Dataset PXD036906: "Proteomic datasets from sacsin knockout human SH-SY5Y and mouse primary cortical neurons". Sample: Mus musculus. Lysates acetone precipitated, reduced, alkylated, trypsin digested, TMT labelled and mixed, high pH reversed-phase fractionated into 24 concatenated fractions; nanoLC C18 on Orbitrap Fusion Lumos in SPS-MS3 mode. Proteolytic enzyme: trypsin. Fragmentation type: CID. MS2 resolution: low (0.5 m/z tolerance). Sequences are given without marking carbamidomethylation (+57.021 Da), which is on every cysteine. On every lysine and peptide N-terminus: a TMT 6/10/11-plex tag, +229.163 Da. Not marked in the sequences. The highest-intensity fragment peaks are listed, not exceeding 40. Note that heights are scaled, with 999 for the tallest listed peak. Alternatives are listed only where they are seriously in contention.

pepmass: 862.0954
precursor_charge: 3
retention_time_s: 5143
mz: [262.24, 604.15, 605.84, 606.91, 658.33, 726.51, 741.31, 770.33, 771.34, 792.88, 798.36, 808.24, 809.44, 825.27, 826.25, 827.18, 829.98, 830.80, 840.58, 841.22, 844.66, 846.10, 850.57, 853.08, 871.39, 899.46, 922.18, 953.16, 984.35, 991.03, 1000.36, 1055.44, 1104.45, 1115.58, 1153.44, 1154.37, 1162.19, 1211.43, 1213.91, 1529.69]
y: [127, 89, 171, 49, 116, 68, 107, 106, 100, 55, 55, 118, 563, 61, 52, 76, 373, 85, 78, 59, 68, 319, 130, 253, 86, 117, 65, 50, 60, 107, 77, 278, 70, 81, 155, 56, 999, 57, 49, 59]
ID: LSINLTEDEEGVANEHQVDSR - almost certain
Mods: only the fixed ones
Molecular formula: C104[13C]4H175N30[15N]O42
Mass error: +1.1 ppm
Matched intensity: 48%
Backbone bonds with an ion: 11 of 20
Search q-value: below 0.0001
Source protein: Terminal uridylyltransferase 7 (Tut7, Q5BLK4)
Protein positions: 860-880
Observed mass: 2583.264 Da
Peak labels:
1162.19  b19^2
1055.44  y9
605.84  y16^3
1153.44  b19-17^2 or b19-18^2
262.24  y2
991.03  b16^2
741.31  y6
770.33  b5
604.15  y5
871.39  b6
1115.58  b8
1000.36  b7
1104.45  b18^2
984.35  y8
1529.69  b12
1211.43  y11
792.88  y14^2